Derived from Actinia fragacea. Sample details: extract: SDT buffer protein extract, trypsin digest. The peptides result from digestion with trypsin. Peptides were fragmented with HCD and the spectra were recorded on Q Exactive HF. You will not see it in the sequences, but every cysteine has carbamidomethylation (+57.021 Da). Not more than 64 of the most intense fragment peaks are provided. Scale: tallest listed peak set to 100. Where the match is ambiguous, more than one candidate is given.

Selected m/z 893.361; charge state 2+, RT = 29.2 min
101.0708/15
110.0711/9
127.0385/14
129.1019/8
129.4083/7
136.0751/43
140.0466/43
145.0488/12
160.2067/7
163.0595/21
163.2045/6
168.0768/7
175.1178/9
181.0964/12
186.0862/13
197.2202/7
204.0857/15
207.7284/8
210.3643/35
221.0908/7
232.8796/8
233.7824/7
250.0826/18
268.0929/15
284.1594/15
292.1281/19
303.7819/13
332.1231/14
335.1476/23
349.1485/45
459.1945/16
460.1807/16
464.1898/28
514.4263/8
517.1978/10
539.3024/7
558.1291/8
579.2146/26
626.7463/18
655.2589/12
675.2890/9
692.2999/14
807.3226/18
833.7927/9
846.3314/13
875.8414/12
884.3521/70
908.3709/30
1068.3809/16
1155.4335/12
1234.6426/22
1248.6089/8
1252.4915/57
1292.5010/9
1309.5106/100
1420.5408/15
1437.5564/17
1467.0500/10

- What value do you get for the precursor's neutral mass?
  1784.707 Da, i.e. (m/z − 1.00728) × 2.

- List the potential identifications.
  QGYQGPSCTDIDECR
Certainty: 0.99
Other candidates: none in contention

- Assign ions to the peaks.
  a1+ = 101.0708, Y immonium = 136.0751, b2-H2O+ = 168.0768, y1+ = 175.1178, b2+ = 186.0862, int GY = 221.0908, int YQ = 292.1281, b3-NH3+ = 332.1231, y2+ = 335.1476, b3+ = 349.1485, b4-H2O+ = 459.1945, b4-NH3+ = 460.1807, y3+ = 464.1898, b5-NH3+ = 517.1978, y4+ = 579.2146, y10++ = 626.7463, y11++ = 655.2589, y5+ = 692.2999, y6+ = 807.3226, prec-H2O++ = 884.3521, y7+ = 908.3709, y9+ = 1155.4335, y10+ = 1252.4915, y11+ = 1309.5106, y12-NH3+ = 1420.5408, y12+ = 1437.5564

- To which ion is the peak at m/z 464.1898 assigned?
  m/z 464.1898 is identified as y3+, representing the last 3 residues (ECR), charge 1+.

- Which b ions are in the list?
  b2 and b3.